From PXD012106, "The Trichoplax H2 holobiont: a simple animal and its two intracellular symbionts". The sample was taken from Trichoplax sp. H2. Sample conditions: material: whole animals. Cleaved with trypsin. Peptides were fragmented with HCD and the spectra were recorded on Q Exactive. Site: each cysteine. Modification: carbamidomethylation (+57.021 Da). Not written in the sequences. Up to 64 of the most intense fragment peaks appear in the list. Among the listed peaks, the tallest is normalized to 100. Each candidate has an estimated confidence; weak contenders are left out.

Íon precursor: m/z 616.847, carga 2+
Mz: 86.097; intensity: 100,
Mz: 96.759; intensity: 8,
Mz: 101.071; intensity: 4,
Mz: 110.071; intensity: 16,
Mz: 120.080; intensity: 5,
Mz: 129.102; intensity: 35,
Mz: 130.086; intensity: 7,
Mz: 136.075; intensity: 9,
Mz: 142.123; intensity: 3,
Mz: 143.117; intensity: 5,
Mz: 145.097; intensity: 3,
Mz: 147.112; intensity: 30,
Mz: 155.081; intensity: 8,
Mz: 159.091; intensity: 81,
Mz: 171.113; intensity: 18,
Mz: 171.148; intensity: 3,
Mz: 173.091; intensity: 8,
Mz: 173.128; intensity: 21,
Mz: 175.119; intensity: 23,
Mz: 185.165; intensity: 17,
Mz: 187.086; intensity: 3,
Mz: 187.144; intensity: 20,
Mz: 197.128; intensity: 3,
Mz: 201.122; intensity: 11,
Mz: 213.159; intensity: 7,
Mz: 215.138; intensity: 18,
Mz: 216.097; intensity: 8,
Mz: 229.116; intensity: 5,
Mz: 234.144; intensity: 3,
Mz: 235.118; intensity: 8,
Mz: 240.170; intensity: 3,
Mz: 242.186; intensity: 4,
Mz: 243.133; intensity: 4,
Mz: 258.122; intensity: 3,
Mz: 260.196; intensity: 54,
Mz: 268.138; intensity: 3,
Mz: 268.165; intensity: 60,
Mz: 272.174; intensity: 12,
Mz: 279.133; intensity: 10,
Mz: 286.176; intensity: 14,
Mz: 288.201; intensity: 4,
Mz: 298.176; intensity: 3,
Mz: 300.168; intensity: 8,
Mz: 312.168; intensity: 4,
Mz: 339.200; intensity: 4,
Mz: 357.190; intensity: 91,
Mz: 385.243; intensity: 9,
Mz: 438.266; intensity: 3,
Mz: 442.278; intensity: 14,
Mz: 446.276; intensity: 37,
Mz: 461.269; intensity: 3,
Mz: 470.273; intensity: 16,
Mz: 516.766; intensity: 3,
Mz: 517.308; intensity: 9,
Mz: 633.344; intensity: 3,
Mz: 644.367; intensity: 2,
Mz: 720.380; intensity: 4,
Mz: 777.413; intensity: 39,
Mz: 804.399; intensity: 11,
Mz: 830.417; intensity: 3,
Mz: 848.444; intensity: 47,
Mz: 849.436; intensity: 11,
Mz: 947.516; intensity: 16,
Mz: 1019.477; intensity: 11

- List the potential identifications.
  ATIVAGSATNLSK, probability 99%

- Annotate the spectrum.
    147.112 y1 +K
  234.144 y2 +S
  461.269 y4 +NL
  720.380 y7 +SAT
  777.413 y8 +G
  848.444 y9 +A
  947.516 y10 +V
  173.091 b2 +AT
  286.176 b3 +I
  385.243 b4 +V
  129.102 y1-H2O
  130.086 y1-NH3
  155.081 b2-H2O
  268.165 b3-H2O
  438.266 b5-H2O
  145.097 a2
  216.097 int AGS
  86.097 Imm-L/I